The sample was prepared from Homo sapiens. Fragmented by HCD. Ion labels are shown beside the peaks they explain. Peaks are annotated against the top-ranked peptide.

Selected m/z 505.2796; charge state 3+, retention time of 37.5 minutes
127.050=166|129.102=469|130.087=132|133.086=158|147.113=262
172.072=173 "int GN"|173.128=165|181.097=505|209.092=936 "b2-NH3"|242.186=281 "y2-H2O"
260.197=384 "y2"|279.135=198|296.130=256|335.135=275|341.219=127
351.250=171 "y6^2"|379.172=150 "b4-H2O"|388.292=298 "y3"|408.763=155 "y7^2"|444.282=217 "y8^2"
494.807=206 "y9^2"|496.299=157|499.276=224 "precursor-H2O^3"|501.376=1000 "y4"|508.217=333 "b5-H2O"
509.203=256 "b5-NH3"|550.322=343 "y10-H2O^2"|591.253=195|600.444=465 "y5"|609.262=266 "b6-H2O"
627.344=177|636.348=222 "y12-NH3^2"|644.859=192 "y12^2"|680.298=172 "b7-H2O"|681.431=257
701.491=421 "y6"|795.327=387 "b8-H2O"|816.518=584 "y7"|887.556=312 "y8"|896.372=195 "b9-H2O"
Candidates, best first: {"QPGNETADTVLKKL": "99%"}
Formula: C65H112N18O23
Calculated monoisotopic mass: 1512.8148 Da
Error: +1.5 ppm
Intensity explained: 70%
Backbone bonds with an ion: 9 of 13
Source protein: Prefoldin subunit 3 (VBP1, P61758)
Protein's organism: Homo sapiens
Residues whose order the peaks leave open: Q1-P2, G3-E5, K13-L14